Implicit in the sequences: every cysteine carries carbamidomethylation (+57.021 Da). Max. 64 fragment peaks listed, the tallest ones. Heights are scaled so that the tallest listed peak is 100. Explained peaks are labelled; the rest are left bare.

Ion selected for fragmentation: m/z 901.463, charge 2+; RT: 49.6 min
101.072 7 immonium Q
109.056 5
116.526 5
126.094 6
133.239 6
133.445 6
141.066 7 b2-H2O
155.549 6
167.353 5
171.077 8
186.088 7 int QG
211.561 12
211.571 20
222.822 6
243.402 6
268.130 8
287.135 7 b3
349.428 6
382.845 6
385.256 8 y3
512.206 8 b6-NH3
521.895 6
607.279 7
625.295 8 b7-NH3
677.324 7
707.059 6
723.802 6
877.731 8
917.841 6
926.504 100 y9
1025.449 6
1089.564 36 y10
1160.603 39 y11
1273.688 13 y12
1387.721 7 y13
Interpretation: GTQGANLAYPAGSTQPIR
P(correct): 90%
Modified residues: none; Bonds covered: 7 of 17; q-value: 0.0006; Protein match: Basement membrane-specific heparan sulfate proteoglycan core protein (HSPG2, P98160); Species: Homo sapiens; Precursor neutral mass: 1800.911 Da; Cleavage: one end was not made by the enzyme

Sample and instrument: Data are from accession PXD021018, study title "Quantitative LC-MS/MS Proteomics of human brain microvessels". Organism: Homo sapiens. Experimental condition: material: brain microvessels; extract: tryptic peptides (FASP). The digesting enzyme was trypsin. Fragmentation by HCD; spectra measured on Q Exactive HF.